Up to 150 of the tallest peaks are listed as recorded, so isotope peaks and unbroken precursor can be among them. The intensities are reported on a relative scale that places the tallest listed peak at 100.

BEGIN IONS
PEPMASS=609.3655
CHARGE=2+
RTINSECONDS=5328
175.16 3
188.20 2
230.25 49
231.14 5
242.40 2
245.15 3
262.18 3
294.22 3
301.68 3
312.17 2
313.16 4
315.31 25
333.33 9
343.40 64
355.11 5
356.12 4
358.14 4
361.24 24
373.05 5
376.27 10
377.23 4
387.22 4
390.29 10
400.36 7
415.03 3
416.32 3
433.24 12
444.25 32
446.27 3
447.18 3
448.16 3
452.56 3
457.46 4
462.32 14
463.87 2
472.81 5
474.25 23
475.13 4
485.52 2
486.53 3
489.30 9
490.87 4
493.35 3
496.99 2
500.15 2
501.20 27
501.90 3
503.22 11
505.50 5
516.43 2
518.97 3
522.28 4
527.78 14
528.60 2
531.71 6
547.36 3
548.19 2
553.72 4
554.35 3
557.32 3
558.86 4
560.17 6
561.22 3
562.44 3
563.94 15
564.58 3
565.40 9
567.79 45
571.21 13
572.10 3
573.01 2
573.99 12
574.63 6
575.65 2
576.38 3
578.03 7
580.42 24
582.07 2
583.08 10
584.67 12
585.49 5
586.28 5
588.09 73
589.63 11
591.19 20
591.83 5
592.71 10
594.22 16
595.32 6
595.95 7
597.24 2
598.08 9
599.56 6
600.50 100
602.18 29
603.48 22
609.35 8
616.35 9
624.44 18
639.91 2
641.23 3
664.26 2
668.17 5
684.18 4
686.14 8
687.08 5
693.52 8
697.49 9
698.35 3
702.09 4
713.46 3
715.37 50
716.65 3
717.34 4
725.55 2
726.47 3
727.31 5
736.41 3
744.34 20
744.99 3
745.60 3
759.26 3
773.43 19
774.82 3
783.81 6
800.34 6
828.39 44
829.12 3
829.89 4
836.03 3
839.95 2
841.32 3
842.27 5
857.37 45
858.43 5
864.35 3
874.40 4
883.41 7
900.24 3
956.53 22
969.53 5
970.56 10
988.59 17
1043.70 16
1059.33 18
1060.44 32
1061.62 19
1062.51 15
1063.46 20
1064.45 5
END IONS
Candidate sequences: {"(+229.16)-MLQLIQSR": 0.99}
Modified residues: a TMT 6/10/11-plex tag on the N-terminus
Molecular formula: C50[13C]4H97N14[15N]O14S
Calculated mass: 1216.7165 Da
Error: -0.0 ppm
Backbone bonds with an ion: 6 of 7
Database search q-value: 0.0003
Protein: Endoplasmic reticulum-Golgi intermediate compartment protein 2 (Ergic2, Q9CR89)
Location: 126-133
Species: Mus musculus
Neutral mass: 1216.716 Da
Marked peaks: 503.22 is y4; 616.35 is y5; 744.34 is y6; 857.37 is y7; 361.24 is b1; 474.25 is b2; 602.18 is b3; 715.37 is b4; 828.39 is b5; 956.53 is b6; 727.31 is y6-NH3; 446.27 is a2; 600.50 is precursor-H2O(2+); 475.13 is b2+i; 858.43 is y7+i

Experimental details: Sample organism: Mus musculus. The peptides come from proteins digested with trypsin. Which fragmentation method? CID. Expect fragment mass errors of up to 0.5 m/z.